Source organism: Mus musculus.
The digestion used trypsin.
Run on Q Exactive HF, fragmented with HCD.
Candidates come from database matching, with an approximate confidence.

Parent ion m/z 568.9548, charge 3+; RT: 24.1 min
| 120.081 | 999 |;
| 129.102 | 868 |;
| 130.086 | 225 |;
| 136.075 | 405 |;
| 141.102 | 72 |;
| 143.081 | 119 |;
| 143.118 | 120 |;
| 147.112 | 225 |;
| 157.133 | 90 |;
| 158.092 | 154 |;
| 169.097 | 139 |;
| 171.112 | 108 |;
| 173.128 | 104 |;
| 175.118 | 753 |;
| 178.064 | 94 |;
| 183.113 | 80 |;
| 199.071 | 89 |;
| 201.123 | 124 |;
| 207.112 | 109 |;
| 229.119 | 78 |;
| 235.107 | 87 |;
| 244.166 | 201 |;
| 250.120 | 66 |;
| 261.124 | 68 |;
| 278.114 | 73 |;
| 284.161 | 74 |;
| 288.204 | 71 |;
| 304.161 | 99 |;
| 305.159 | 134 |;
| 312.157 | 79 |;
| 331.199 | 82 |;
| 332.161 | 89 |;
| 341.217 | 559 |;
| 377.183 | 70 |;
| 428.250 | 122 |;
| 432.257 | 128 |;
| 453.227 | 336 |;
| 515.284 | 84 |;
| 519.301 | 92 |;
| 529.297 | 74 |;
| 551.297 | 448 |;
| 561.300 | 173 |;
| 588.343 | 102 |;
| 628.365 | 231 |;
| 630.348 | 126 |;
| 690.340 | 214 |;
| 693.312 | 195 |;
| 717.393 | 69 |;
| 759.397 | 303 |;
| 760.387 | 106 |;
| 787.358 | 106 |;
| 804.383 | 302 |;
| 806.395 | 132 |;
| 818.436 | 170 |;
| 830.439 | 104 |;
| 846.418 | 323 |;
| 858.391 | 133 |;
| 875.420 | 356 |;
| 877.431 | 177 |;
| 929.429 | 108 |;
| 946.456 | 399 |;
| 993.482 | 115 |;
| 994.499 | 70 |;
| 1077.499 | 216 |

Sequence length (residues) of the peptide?
Number of residues: 15.

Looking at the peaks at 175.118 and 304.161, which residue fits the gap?
The observed gap, 129.043, agrees with the residue mass of glutamate (E), 129.043.

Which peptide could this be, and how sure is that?
KAVESLMAANEEKER
Certainty: firm

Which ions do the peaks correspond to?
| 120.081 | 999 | ?;
| 129.102 | 868 | ?;
| 130.086 | 225 | ?;
| 136.075 | 405 | ?;
| 141.102 | 72 | b3-H2O^2;
| 143.081 | 119 | ?;
| 143.118 | 120 | ?;
| 147.112 | 225 | ?;
| 157.133 | 90 | ?;
| 158.092 | 154 | y1-NH3;
| 169.097 | 139 | ?;
| 171.112 | 108 | ?;
| 173.128 | 104 | ?;
| 175.118 | 753 | y1;
| 178.064 | 94 | ?;
| 183.113 | 80 | b2-NH3;
| 199.071 | 89 | ?;
| 201.123 | 124 | ?;
| 207.112 | 109 | ?;
| 229.119 | 78 | ?;
| 235.107 | 87 | ?;
| 244.166 | 201 | ?;
| 250.120 | 66 | ?;
| 261.124 | 68 | ?;
| 278.114 | 73 | ?;
| 284.161 | 74 | ?;
| 288.204 | 71 | ?;
| 304.161 | 99 | y2;
| 305.159 | 134 | ?;
| 312.157 | 79 | ?;
| 331.199 | 82 | ?;
| 332.161 | 89 | internal SLM;
| 341.217 | 559 | ?;
| 377.183 | 70 | ?;
| 428.250 | 122 | b4;
| 432.257 | 128 | y3;
| 453.227 | 336 | ?;
| 515.284 | 84 | b5;
| 519.301 | 92 | ?;
| 529.297 | 74 | ?;
| 551.297 | 448 | ?;
| 561.300 | 173 | y4;
| 588.343 | 102 | ?;
| 628.365 | 231 | b6;
| 630.348 | 126 | ?;
| 690.340 | 214 | y5;
| 693.312 | 195 | ?;
| 717.393 | 69 | ?;
| 759.397 | 303 | ?;
| 760.387 | 106 | ?;
| 787.358 | 106 | y6-NH3;
| 804.383 | 302 | y6;
| 806.395 | 132 | ?;
| 818.436 | 170 | ?;
| 830.439 | 104 | b8;
| 846.418 | 323 | ?;
| 858.391 | 133 | y7-NH3;
| 875.420 | 356 | y7;
| 877.431 | 177 | ?;
| 929.429 | 108 | y8-NH3;
| 946.456 | 399 | y8;
| 993.482 | 115 | ?;
| 994.499 | 70 | ?;
| 1077.499 | 216 | y9

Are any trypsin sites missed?
Cleavage did not occur after K1 and K13; the total is 2.